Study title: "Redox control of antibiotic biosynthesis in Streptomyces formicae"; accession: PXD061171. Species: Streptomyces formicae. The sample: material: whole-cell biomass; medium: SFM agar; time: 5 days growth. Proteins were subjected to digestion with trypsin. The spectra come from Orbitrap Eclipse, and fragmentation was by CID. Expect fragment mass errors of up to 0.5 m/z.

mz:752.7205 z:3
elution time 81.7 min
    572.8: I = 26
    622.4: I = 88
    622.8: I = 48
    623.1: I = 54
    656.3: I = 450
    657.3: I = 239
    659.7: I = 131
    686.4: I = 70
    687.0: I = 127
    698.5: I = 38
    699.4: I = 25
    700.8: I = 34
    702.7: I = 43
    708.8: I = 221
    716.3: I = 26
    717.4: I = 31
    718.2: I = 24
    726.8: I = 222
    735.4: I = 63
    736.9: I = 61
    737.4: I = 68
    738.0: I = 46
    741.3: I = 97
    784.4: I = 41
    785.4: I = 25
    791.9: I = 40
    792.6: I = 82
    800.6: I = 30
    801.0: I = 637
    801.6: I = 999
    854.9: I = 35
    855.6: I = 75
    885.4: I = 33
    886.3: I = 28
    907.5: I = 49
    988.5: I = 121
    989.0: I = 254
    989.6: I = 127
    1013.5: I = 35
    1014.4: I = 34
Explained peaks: 656.3 is y5, 784.4 is y6, 885.4 is y7, 1013.5 is y8, 622.4 is b8 2+, 686.4 is b9 2+, 736.9 is b10 2+, 801.0 is b11 2+, 989.0 is b14 2+, 657.3 is y5 isotope, 785.4 is y6 isotope
Possible identities: {"(+304.21)-VRLDELNVQTQPDYFD": "90%"}
PTMs: a TMTpro tag on the N-terminus
Calculated monoisotopic mass: 2255.1395 Da
Mass error: +0.1 ppm
Intensity explained: 40%
Bonds covered: 5 of 15
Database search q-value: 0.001
Order not shown by the fragments: V1-V8, P12-Y14, F15-D16